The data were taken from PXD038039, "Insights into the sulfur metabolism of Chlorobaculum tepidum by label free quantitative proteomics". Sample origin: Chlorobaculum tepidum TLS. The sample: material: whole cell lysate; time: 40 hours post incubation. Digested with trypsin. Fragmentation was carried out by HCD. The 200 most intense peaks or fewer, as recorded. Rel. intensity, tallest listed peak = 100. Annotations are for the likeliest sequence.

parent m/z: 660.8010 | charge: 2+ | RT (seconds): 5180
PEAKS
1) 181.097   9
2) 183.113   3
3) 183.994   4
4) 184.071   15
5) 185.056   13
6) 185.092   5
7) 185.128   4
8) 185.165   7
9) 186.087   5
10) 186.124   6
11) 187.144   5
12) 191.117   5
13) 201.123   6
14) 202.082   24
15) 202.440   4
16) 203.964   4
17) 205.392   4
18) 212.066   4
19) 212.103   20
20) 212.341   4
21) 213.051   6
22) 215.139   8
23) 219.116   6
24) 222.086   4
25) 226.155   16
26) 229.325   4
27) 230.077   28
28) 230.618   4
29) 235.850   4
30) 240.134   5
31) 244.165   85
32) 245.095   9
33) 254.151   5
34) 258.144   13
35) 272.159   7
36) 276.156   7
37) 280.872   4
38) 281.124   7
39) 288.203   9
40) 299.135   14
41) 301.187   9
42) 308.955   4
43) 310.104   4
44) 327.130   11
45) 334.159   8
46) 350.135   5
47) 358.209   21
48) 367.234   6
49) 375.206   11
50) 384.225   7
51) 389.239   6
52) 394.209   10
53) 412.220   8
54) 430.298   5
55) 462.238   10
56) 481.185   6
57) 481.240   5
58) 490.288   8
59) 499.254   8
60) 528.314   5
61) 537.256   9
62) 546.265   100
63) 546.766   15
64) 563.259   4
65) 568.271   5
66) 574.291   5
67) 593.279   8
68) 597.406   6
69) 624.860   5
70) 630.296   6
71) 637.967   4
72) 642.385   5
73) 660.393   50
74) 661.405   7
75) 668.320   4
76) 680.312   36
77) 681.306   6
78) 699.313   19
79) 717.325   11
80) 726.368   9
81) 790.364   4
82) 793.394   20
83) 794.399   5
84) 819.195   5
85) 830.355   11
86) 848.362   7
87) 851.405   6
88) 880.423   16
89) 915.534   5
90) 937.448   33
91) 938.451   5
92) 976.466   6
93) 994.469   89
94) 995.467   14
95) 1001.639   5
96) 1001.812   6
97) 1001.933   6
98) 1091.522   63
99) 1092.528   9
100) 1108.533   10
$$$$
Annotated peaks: 183.11 -> int. SL-H2O, 201.12 -> int. SL, 202.08 -> a2, 212.07 -> b2-H2O, 212.10 -> int. PGG, 213.05 -> b2-NH3, 226.16 -> y2-H2O, 230.08 -> b2, 240.13 -> int. GSL-H2O, 244.17 -> y2, 258.14 -> int. GSL, 299.14 -> a3, 310.10 -> b3-NH3, 327.13 -> b3, 375.21 -> y3, 412.22 -> int. PGGSL, 462.24 -> y4, 499.25 -> int. PGGSLS, 537.26 -> y11-H2O++, 546.27 -> y11++, 546.77 -> y11++ iso1, 593.28 -> y5, 680.31 -> y6, 793.39 -> y7, 794.40 -> y7 iso1, 880.42 -> y8, 937.45 -> y9, 938.45 -> y9 iso1, 976.47 -> y10-H2O, 994.47 -> y10, 995.47 -> y10 iso1, 1091.52 -> y11, 1092.53 -> y11 iso1
Proposed peptide: NDPGGSLSMSMPK
Assignment confidence: 99%
PTMs: none; Elemental formula: C53H89N15O20S2; Precursor error: +1.9 ppm; Explained intensity: 59%; Order not shown by the fragments: N1-D2, P12-K13